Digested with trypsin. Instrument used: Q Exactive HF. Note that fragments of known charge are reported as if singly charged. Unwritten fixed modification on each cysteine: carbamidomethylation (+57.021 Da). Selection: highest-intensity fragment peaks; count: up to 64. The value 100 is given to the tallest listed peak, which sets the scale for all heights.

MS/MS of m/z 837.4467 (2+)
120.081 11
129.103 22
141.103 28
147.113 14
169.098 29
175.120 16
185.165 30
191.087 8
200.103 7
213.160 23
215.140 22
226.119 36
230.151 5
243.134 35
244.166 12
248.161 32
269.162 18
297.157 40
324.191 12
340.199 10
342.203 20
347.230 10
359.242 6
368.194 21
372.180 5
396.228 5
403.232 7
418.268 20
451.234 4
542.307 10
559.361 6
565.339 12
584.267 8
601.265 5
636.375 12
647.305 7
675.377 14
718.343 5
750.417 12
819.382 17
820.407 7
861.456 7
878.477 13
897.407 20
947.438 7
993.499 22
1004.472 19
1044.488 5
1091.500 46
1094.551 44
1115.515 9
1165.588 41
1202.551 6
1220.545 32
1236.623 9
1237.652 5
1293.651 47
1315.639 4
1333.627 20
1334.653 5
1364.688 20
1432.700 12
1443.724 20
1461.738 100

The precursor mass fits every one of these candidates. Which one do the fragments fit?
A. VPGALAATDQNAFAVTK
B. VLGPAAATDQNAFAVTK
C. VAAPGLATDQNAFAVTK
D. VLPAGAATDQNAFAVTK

D, peptide VLPAGAATDQNAFAVTK. Matches among the b and y ions: 12 for A, 14 for B, 12 for C and 16 for D.

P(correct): 99%
Fragment matches: 120.081 imm. F; 129.103 y1-18; 141.103 internal PA-28; 147.113 y1; 169.098 internal PA; 185.165 a2; 200.103 internal AGA; 213.160 b2; 226.119 internal PAG; 230.151 y2-18; 248.161 y2; 297.157 internal PAGA; 347.230 y3; 368.194 internal PAGAA; 418.268 y4; 565.339 y5; 636.375 y6; 750.417 y7; 861.456 y8-17; 878.477 y8; 993.499 y9; 1094.551 y10; 1165.588 y11; 1236.623 y12; 1293.651 y13; 1364.688 y14; 1443.724 y15-18; 1461.738 y15